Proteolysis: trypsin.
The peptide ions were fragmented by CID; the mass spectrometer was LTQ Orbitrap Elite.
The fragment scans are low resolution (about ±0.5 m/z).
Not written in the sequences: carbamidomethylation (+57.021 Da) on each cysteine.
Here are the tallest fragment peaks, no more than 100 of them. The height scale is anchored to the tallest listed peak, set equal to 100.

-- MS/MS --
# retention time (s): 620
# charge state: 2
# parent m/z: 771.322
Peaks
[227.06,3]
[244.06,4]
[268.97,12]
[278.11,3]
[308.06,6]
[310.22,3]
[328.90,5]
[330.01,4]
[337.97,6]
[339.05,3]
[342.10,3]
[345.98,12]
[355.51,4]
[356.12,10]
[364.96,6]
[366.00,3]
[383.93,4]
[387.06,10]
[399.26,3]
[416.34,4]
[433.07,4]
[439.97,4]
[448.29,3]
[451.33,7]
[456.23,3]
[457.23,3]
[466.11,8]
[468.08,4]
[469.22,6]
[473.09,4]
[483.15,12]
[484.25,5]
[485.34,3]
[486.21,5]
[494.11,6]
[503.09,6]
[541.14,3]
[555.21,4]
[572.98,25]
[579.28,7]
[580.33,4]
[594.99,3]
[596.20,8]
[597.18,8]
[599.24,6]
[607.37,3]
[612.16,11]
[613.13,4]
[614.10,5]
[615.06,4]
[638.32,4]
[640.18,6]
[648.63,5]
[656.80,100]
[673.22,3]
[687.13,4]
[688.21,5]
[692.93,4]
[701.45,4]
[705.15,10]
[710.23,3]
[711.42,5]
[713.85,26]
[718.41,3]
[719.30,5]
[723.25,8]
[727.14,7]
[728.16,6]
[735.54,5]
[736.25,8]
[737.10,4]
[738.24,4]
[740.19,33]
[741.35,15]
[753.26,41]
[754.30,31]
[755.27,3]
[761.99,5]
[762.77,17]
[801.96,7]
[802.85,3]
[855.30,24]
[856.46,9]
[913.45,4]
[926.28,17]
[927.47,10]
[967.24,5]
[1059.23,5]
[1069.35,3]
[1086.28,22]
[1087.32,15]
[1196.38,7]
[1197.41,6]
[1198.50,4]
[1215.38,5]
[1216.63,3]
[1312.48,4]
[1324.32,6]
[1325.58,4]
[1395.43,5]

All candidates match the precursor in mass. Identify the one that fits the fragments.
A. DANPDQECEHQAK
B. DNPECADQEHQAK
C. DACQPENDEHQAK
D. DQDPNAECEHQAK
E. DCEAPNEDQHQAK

B (DNPECADQEHQAK). Count the b and y ions that match: 11 for A, 18 for B, 11 for C, 14 for D and 11 for E.

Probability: 0.99
Matched peaks: y11++ = 656.80; y6 = 740.19; y12++ = 713.85; y7 = 855.30; y9 = 1086.28; y8 = 926.28; y6 isotope = 741.35; y9 isotope = 1087.32; y3 = 345.98; y4 = 483.15; y5 = 612.16; y8 isotope = 927.47; y7 isotope = 856.46; y6-NH3 = 723.25; y4-NH3 = 466.11; b10 = 1196.38; b11 = 1324.32; y4 isotope = 484.25; y10 = 1215.38; b9 = 1059.23; b12 = 1395.43; y5 isotope = 613.13; b6 = 687.13; y11 = 1312.48; y9-NH3 = 1069.35